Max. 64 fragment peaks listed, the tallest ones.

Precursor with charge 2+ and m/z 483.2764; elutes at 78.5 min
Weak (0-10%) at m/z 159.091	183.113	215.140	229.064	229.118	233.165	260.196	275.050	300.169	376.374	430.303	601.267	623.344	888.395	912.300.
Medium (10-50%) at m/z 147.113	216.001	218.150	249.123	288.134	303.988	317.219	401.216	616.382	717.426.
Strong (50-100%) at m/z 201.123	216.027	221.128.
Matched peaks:
147.113: y1
159.091: imm W
201.123: y2-NH3
218.150: y2
221.128: a2
249.123: b2
288.134: int. TW
300.169: int. WL
317.219: y3
401.216: int. TWL
430.303: y4
616.382: y5
717.426: y6
First choice: TFTWLVAK
Estimated confidence: 99%
Other contenders: none found
Modified residues: none; Monoisotopic mass: 964.5382 Da; Precursor error: +0.0 ppm; Share of listed intensity explained: 66%; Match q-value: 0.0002; Protein's organism: Bos taurus; Neutral mass: 964.538 Da; Residues the ladder does not order: T1-F2

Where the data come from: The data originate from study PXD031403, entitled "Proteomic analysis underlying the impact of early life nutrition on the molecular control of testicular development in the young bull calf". Organism of origin: Bos taurus. Conditions of this sample: material: testes parenchyma. Proteins were subjected to digestion with trypsin. The peptide ions were fragmented by HCD; the mass spectrometer was Q Exactive.